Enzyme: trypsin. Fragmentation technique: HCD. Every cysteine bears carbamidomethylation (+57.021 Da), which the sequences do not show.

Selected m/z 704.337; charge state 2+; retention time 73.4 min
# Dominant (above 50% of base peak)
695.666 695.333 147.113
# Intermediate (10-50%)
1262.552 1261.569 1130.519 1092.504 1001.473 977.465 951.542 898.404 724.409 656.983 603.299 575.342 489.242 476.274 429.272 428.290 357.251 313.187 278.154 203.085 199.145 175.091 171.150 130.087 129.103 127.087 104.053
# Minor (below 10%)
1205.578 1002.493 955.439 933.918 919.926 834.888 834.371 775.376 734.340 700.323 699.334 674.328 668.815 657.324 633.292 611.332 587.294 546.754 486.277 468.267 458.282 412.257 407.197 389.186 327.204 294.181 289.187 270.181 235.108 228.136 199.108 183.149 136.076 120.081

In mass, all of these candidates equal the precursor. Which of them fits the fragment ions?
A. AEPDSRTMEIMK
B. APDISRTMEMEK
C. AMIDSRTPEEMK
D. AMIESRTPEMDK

C fits best.

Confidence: confident
Peak assignments: prec-H2O²⁺ (695.333); y1 (147.113); y2 (278.154); y1-H2O (129.103); b10 (1130.519); a2 (175.091); y8²⁺ (489.242); y1-NH3 (130.087); b2 (203.085); y9 (1092.504); M immonium (104.053); y10²⁺ (603.299); b11 (1261.569); b9 (1001.473); y8 (977.465); y10 (1205.578); b7 (775.376); y3-H2O (389.186); y5 (633.292); y11²⁺ (668.815); y3 (407.197); b6 (674.328); y9²⁺ (546.754); int. TP (199.108); y6 (734.340)